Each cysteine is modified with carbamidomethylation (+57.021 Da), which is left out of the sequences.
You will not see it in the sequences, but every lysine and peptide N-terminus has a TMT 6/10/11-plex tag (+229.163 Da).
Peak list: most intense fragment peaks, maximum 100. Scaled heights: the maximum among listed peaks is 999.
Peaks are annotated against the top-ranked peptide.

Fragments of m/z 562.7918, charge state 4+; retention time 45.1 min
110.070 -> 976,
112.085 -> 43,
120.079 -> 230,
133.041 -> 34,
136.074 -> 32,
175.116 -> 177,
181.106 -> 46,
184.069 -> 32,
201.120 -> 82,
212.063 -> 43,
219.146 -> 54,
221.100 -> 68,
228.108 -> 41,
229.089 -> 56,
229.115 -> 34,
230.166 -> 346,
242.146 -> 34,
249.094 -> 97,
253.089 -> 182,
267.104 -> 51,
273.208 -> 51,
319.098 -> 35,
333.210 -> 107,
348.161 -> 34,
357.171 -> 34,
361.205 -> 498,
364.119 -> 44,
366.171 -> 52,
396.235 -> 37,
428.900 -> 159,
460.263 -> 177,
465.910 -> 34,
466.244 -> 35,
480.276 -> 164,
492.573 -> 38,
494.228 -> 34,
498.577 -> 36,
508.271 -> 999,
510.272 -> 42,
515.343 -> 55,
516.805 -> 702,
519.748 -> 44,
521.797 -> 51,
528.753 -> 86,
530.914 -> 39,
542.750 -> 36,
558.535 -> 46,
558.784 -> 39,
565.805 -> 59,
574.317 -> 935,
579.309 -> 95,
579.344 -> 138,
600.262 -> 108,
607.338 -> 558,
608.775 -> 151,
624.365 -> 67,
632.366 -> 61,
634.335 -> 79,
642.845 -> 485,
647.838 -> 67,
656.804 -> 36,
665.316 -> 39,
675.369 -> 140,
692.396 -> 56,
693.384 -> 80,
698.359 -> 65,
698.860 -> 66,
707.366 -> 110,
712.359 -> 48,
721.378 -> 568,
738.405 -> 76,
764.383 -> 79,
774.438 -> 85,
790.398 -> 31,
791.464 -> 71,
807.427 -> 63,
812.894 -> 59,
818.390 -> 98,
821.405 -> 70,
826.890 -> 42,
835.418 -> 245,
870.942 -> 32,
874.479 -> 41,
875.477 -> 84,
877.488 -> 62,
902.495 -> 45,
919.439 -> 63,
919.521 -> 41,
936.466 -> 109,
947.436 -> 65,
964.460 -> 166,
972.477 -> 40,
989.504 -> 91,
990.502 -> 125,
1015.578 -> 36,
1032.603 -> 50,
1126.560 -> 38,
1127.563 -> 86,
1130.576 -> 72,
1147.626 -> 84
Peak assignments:
175.116	y1
692.396	y3
791.464	y4
396.235	y4++
919.521	y5
460.263	y5++
1032.603	y6
516.805	y6++
1147.626	y7
574.317	y7++
642.845	y8++
428.900	y8+++
707.366	y9++
764.383	y10++
821.405	y11++
870.942	y12++
361.205	b1
508.271	b2
607.338	b3
721.378	b4
835.418	b5
964.460	b6
608.775	b8++
665.316	b9++
515.343	y2-NH3
675.369	y3-NH3
774.438	y4-NH3
902.495	y5-NH3
1015.578	y6-NH3
565.805	y7-NH3++
634.335	y8-NH3++
698.359	y9-H2O++
812.894	y11-NH3++
818.390	b5-NH3
947.436	b6-NH3
542.750	b7-NH3++
600.262	b8-NH3++
656.804	b9-NH3++
333.210	a1
480.276	a2
579.344	a3
693.384	a4
807.427	a5
936.466	a6
558.535	precursor-NH3++++
201.120	internal DL-CO
229.089	internal NN
229.115	internal DL
242.146	internal LQ
249.094	internal EH-H2O
253.089	internal HD
267.104	internal EH
357.171	internal DLQ
366.171	internal HDL
494.228	internal HDLQ
110.070	imm. H
112.085	imm. R-NH3
120.079	imm. F
133.041	imm. C(cam)
230.166	tag ion
558.784	precursor-NH3++++ iso1
698.860	y9-H2O++ iso1
Best hit: MFVNNEHDLQVCKR 0.99
Mods: only the fixed ones
Molecular formula: C91[13C]8H160N26[15N]2O27S2
Matched intensity: 84%
Protein: AP2-associated protein kinase 1 (Aak1, Q3UHJ0)
Taxon: Mus musculus
Precursor neutral mass: 2247.138 Da
Stretches of unproven order: C12-K13

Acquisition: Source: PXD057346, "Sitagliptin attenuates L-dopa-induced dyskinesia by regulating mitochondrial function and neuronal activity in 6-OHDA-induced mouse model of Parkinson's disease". The sample was prepared from Mus musculus. Experimental condition: run type: fraction series; material: striatum; mixed conditions: vehicle + L-dopa and sitagliptin + L-dopa; fraction: fraction 09. Cleaved with trypsin. The peptide ions were fragmented by HCD; the mass spectrometer was Orbitrap Exploris 240.